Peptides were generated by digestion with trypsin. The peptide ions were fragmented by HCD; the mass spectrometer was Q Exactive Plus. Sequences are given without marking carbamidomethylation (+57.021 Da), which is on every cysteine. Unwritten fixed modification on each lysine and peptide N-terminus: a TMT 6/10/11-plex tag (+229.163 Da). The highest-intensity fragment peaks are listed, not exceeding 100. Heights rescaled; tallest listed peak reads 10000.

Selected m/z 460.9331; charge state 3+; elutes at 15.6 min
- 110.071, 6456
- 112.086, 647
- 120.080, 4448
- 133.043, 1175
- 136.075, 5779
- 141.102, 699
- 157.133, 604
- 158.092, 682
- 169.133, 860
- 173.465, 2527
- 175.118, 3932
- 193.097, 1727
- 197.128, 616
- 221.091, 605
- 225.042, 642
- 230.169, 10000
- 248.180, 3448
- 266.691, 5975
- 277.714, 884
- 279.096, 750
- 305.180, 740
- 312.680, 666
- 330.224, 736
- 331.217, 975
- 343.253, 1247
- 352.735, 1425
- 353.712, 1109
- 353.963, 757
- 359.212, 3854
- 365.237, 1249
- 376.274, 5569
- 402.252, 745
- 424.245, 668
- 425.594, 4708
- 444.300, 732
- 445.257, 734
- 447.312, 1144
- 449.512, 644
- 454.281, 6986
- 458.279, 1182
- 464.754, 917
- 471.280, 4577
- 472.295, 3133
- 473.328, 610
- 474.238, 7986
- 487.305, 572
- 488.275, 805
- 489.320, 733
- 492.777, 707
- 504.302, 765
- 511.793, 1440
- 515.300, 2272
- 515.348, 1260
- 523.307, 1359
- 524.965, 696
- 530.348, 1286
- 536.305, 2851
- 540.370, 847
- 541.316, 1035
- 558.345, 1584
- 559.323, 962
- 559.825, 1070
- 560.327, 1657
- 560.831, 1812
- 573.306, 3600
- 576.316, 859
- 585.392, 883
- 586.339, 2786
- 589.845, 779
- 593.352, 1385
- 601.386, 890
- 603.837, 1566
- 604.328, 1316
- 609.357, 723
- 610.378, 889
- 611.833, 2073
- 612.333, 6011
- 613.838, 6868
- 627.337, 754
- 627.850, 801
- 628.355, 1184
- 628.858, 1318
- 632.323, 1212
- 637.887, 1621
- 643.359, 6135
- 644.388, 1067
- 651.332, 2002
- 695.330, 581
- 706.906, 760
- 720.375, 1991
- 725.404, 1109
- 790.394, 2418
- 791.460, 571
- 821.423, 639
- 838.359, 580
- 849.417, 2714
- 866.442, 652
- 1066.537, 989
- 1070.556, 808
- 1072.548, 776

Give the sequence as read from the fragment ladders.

The precursor sits at m/z 460.9331 with charge 3+, so the neutral mass is 1379.777 Da.

b series, N-terminal end first, starting from the mass of a proton (1.007):
b1 359.212: +358.205 = E with the terminal +229.16
b2 474.238: +115.026 = D
b3 573.306: +99.068 = V
b4 720.375: +147.069 = F
b5 849.417: +129.042 = E
Final b -> MH+ less water: 513.36 = maybe K(+229.16) + R; order not shown

Together the steps give EDVFE<gap 513.36>, with each open stretch written as its mass.

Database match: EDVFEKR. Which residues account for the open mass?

513.36 = K[+229.1629]R (calculated 513.359)
Peptide mass: 1379.781 Da (calculated).

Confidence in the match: 98%
Interpreted peaks: 175.118 y1+; 266.691 y2++; 454.281 y5++; 511.793 y6++; 359.212 b1+; 474.238 b2+; 573.306 b3+; 720.375 b4+; 849.417 b5+; 603.837 b6++; 158.092 y1-NH3+; 515.348 y2-NH3+; 644.388 y3-NH3+; 791.460 y4-NH3+; 821.423 a5+; 112.086 imm. R-NH3; 120.080 imm. F; 230.169 whole tag